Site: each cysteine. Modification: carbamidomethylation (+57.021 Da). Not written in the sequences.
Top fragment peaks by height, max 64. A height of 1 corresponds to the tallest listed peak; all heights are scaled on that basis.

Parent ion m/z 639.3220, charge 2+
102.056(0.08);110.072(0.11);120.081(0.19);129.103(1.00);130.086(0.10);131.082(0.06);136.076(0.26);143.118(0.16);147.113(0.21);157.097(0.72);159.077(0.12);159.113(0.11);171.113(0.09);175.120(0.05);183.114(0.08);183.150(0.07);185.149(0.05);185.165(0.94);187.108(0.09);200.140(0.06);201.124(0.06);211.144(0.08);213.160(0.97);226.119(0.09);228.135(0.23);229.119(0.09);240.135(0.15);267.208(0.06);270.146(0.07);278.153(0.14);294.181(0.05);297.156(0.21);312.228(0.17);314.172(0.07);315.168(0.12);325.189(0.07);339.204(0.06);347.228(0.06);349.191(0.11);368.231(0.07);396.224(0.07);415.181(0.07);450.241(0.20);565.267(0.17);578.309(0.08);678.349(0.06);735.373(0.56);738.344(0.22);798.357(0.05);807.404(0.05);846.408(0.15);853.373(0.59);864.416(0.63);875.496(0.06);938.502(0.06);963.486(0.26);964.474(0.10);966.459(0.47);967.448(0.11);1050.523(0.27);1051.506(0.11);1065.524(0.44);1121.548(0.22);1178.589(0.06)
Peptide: GVASVEGIDTAMK (prob. 0.99)
PTMs: none | Molecular formula: C53H92N14O20S | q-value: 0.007 | From protein: 3-hydroxybutyryl-CoA dehydrogenase (ANACAC_00254, B0M9N2) | Position in protein: 202-214 | Taxon: Anaerostipes caccae | Peptide ends: one end was not made by the enzyme
Identified fragments: 102.056 is imm E; 129.103 is a2; 130.086 is y1-17; 131.082 is int(AS-28); 143.118 is int(VA-28); 147.113 is y1; 157.097 is b2; 159.077 is int(AS); 159.113 is int(SV-28); 171.113 is int(VA); 187.108 is int(SV); 200.140 is a3; 201.124 is int(VE-28); 228.135 is b3; 229.119 is int(VE); 278.153 is y2; 297.156 is b4-18; 315.168 is b4; 349.191 is y3; 396.224 is b5-18; 415.181 is int(EGID); 450.241 is y4; 565.267 is y5; 678.349 is y6; 735.373 is y7; 846.408 is y8-18; 864.416 is y8; 963.486 is y9; 1050.523 is y10; 1121.548 is y11

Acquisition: The study's record names Anaerostipes caccae and Pseudoramibacter alactolyticus. Conditions of this sample: material: cells; time: mid-exponential phase. The sample was digested using trypsin. Fragment spectra were generated by HCD and measured on Q Exactive.